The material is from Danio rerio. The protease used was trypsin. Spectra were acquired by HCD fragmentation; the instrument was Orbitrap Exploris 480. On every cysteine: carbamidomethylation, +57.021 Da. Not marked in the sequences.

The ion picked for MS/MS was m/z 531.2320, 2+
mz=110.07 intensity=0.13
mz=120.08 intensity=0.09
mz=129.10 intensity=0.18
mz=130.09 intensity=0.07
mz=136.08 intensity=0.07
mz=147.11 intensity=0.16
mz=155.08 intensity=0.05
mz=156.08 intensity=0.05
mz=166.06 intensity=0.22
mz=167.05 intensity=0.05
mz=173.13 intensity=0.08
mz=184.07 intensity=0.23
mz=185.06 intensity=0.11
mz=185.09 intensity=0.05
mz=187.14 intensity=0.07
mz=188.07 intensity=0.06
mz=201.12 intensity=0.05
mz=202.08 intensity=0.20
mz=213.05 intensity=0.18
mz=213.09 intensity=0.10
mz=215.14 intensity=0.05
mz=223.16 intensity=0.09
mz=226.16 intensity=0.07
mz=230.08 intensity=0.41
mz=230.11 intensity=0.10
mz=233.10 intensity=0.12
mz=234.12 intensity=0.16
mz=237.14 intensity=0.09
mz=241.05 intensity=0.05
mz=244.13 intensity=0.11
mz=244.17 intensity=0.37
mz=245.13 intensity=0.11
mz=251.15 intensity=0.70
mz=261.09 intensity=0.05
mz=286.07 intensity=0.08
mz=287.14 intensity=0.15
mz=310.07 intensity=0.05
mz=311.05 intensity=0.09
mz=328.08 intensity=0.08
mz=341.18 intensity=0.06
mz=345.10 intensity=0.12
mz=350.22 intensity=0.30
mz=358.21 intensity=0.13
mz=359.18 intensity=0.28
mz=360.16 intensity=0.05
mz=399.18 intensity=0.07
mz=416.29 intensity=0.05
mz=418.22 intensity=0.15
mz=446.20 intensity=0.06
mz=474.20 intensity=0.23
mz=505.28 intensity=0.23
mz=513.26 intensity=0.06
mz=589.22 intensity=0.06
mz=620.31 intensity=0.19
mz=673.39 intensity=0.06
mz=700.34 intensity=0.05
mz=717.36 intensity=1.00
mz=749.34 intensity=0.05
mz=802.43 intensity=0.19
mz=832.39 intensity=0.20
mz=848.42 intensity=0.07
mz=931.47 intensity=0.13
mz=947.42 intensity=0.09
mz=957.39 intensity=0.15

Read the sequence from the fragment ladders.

Converting the precursor at m/z 531.2320 (2+) to neutral mass gives 1060.449 Da.

y series | from C-terminus | start H2O + H+ (19.018):
y1 147.11: +128.09 = K
y2 244.17: +97.06 = P
y3 358.21: +114.04 = N
y4 505.28: +147.07 = F
y5 620.31: +115.03 = D
y6 717.36: +97.05 = P
y7 832.39: +115.03 = D
y8 947.42: +115.03 = D
The last y ion falls 114.04 short of MH+, which corresponds to N

b ladder, read from the N-terminal end, beginning with a proton (1.007):
b2 230.08: +229.07 = a gap consistent with D + N
b3 345.10: +115.02 = D

Match: NDDPDFNPK, calculated mass 1060.446 Da.

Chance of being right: 99%
Assigned peaks: 120.08 (immonium F), 129.10 (y1-H2O), 130.09 (y1-NH3), 147.11 (y1), 185.09 (int DP-CO), 202.08 (a2), 213.05 (b2-NH3), 213.09 (int DP), 226.16 (y2-H2O), 230.08 (b2), 244.17 (y2), 328.08 (b3-NH3), 341.18 (y3-NH3), 345.10 (b3), 358.21 (y3), 359.18 (y6++), 360.16 (int PDF), 474.20 (int PDFN), 505.28 (y4), 620.31 (y5), 700.34 (y6-NH3), 717.36 (y6), 832.39 (y7), 947.42 (y8)